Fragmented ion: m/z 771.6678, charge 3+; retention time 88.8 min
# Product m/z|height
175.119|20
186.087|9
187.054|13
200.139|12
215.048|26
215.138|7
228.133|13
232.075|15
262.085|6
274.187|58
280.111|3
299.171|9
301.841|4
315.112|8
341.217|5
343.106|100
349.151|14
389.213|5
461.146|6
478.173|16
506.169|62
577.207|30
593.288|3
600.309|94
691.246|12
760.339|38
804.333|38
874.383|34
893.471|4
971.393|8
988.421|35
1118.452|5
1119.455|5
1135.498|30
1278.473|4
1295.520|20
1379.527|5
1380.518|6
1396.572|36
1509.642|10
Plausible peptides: {"C(+39.99)AQYANIITC(+57.02)FNNC(+57.02)PNDVR": "likely"}
Neutral mass: 2311.982 Da
Ions assigned:
| m/z | ion |
|---|---|
| 175.119 | y1 |
| 186.087 | int AN |
| 187.054 | a2 |
| 200.139 | int NI-CO |
| 215.048 | b2 |
| 215.138 | int IT |
| 228.133 | int NI |
| 262.085 | int TC(+57.02) |
| 274.187 | y2 |
| 299.171 | int ANI |
| 315.112 | a3 |
| 341.217 | int NII |
| 343.106 | b3 |
| 349.151 | int YAN |
| 389.213 | y3 |
| 478.173 | a4 |
| 506.169 | b4 |
| 577.207 | b5 |
| 600.309 | y5 |
| 691.246 | b6 |
| 760.339 | y6 |
| 804.333 | b7 |
| 874.383 | y7 |
| 971.393 | y8-NH3 |
| 988.421 | y8 |
| 1135.498 | y9 |
| 1295.520 | y10 |
| 1396.572 | y11 |
| 1509.642 | y12 |

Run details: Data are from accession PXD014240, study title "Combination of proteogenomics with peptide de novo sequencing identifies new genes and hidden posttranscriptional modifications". Biological source: Sordaria macrospora. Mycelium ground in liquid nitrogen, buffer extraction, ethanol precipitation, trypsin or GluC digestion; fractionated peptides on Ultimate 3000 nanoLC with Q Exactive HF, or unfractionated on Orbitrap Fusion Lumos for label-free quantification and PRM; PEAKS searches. Sample conditions: strain: R19027 (wild type); genotype: wild type; genome: PRJNA391581; material: mycelium; time: 7 days; medium: BMM liquid medium; method: trypsin digestion, pH 8. The digestion used trypsin.